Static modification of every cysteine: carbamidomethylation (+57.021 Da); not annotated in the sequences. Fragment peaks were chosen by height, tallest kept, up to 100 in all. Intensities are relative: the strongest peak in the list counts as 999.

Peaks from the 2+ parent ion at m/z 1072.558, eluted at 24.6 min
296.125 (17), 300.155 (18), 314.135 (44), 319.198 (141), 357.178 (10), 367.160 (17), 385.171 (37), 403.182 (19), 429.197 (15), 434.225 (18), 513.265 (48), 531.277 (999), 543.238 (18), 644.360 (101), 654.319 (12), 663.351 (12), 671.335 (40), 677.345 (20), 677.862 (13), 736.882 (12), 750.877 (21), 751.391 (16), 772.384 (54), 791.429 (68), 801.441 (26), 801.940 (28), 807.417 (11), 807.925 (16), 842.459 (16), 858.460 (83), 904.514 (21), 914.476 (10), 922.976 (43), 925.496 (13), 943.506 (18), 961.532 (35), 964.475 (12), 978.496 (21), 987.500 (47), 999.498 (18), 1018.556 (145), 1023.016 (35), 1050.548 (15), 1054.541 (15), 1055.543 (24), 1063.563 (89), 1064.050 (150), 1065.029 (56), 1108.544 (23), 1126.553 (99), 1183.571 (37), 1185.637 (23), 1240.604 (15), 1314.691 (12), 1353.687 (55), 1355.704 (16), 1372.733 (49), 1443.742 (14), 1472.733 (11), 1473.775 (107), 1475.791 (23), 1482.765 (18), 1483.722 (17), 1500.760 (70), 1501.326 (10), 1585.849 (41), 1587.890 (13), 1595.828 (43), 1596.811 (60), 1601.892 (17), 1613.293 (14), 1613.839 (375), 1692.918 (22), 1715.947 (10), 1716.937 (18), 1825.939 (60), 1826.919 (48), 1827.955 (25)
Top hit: VAEENKTK[Biotin]GGLFIPDTAK
Confidence: 90%
PTMs: biotinylation on K8
Elemental formula: C95H154N24O30S
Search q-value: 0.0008
From protein: Co-chaperonin GroES (groES, Q1D2S2)
Protein's organism: Myxococcus xanthus
Interpreted peaks:
y3+ 319.198
y4+ 434.225
y5+ 531.277
y6+ 644.360
y7+ 791.429
y8+ 904.514
y9+ 961.532
y10+ 1018.556
y11+ 1372.733
y12+ 1473.775
y13+ 1601.892
y13++ 801.441
y14++ 858.460
y15++ 922.976
y16++ 987.500
y17++ 1023.016
b3+ 300.155
b4+ 429.197
b5+ 543.238
b6+ 671.335
b7+ 772.384
b8+ 1126.553
b9+ 1183.571
b10+ 1240.604
b11+ 1353.687
b11++ 677.345
b12+ 1500.760
b12++ 750.877
b13+ 1613.839
b13++ 807.417
b15+ 1825.939
b17++ 999.498
y5-H2O+ 513.265
y11-NH3+ 1355.704
y11-H2O++ 677.862
y15-H2O+ 1826.919
y15-NH3+ 1827.955
y15-NH3++ 914.476
y16-H2O++ 978.496
b6-NH3+ 654.319
b8-H2O+ 1108.544
b12-NH3+ 1483.722
b13-H2O+ 1595.828
b13-NH3+ 1596.811
a13+ 1585.849
prec-H2O++ 1063.563
prec-NH3++ 1064.050
internal PDT-H2O 296.125
internal PDT 314.135
internal PDTA 385.171
y13++ isotope 801.940
b13++ isotope 807.925

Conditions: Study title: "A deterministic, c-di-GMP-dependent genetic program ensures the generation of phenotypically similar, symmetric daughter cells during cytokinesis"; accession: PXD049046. The sample was prepared from Myxococcus xanthus. The sample: material: cells; treatment: biotin 100 µM and cephalexin 35 µg/ml; time: 4 h; medium: 1% CTT liquid medium; extract: streptavidin enrichment of biotinylated proteins, on-bead tryptic digest. The digesting enzyme was trypsin. Recorded with HCD fragmentation (instrument: Orbitrap Exploris 480).